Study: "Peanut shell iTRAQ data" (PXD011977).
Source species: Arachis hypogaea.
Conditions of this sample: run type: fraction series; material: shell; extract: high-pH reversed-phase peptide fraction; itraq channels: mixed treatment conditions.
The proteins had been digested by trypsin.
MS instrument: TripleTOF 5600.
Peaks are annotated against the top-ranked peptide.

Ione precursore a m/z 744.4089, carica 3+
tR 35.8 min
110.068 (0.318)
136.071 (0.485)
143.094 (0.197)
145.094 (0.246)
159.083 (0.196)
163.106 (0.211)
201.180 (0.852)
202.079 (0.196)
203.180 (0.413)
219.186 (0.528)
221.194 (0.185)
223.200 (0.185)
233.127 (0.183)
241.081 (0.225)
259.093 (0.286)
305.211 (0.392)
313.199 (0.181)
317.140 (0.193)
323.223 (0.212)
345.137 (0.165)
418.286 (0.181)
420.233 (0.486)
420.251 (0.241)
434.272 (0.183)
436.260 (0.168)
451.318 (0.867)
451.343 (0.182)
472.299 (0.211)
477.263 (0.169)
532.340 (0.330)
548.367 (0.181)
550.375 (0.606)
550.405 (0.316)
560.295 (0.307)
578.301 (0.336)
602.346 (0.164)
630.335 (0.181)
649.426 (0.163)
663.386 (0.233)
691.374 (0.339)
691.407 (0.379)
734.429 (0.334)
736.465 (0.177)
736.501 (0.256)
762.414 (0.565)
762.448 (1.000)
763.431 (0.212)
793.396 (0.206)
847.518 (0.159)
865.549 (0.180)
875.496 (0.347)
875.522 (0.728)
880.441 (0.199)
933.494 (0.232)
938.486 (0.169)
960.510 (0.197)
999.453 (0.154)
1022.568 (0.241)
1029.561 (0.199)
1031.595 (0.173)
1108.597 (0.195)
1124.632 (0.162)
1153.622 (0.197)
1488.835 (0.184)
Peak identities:
y1+ +K(+304.21)	451.318
y2+ +V	550.375
y4+ +SV	736.501
y8+	1108.597
b1+ +(+304.21)-N(+0.98)	420.233
b2+ +G	477.263
b3+ +T	578.301
b4+ +L	691.374
b6+ +AI	875.522
b7+ +F	1022.568
y5-H2O+	847.518
y12-NH3++	762.414
b3-H2O+	560.295
int TGGE	345.137
intact tag	305.211
Putative peptide: (+304.21)-N(+0.98)GTLAIFTGGEESVVK(+304.21)
Confidence in the match: 0.99
Close rivals: -
Mods: an iTRAQ 8-plex tag on the N-terminus, deamidation on N1 and an iTRAQ 8-plex tag on K16
Elemental formula: C85[13C]14H163N23[15N]2O32
Mass error: -11.5 ppm
From protein: 3-hydroxyisobutyrate dehydrogenase-like 1, mitochondrial (Ahy_A03g014502, A0A445DY80)
Protein positions: 164-179
Organism: Arachis hypogaea
Measured neutral mass: 2230.205 Da